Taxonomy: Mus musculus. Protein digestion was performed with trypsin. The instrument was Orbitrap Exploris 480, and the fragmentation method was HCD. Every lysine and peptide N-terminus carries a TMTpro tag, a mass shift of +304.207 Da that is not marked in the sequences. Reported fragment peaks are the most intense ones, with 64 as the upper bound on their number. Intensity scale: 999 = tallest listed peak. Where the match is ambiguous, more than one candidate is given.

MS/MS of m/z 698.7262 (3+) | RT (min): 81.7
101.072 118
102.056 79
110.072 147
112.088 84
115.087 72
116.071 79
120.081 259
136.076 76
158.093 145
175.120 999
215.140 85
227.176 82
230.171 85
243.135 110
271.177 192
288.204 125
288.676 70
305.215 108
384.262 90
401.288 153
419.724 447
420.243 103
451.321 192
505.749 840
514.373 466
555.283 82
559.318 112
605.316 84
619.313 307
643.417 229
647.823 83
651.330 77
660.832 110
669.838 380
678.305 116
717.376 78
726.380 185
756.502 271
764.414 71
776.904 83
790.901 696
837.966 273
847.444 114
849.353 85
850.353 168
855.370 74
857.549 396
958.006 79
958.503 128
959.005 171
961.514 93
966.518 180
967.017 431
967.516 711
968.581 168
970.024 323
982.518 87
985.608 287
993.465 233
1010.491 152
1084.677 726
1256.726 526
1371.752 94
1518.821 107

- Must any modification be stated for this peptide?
  None to report.

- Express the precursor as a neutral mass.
  By the relation M = (m/z − 1.00728) × 3, M is 2093.157 Da.

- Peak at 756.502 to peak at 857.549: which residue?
  Here the gap is 101.047, a match for threonine (T) with its residue mass of 101.048.

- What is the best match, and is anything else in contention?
  DRFDGDVQTLELLLR
Posterior probability: 99%
Runners-up: -

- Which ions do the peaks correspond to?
  175.12 = y1, 288.20 = y2, 401.29 = y3, 514.37 = y4, 643.42 = y5, 756.50 = y6, 857.55 = y7, 985.61 = y8, 1084.68 = y9, 1256.73 = y11, 1371.75 = y12, 1518.82 = y13, 837.97 = y14(2+), 420.24 = b1, 288.68 = b2(2+), 419.72 = b4(2+), 1010.49 = b6, 505.75 = b6(2+), 555.28 = b7(2+), 619.31 = b8(2+), 669.84 = b9(2+), 726.38 = b10(2+), 790.90 = b11(2+), 847.44 = b12(2+), 158.09 = y1-NH3, 271.18 = y2-NH3, 384.26 = y3-NH3, 968.58 = y8-NH3, 559.32 = b2-NH3, 993.47 = b6-NH3, 660.83 = b9-H2O(2+), 717.38 = b10-H2O(2+), 215.14 = internal TL, 227.18 = internal LL, 243.14 = internal LE, 101.07 = Q immonium, 102.06 = E immonium, 112.09 = R-NH3 immonium, 120.08 = F immonium, 305.22 = tag ion

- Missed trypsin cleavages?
  1: after R2.

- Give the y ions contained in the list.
  y1, y2, y3, y4, y5, y6, y7, y8, y9, y11, y12, y13 and y14.

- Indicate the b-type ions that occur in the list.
  b1, b2, b4, b6, b7, b8, b9, b10, b11 and b12.

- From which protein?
  Uncharacterized aarF domain-containing protein kinase 5 (Adck5, Q80V03), residues 236 to 250.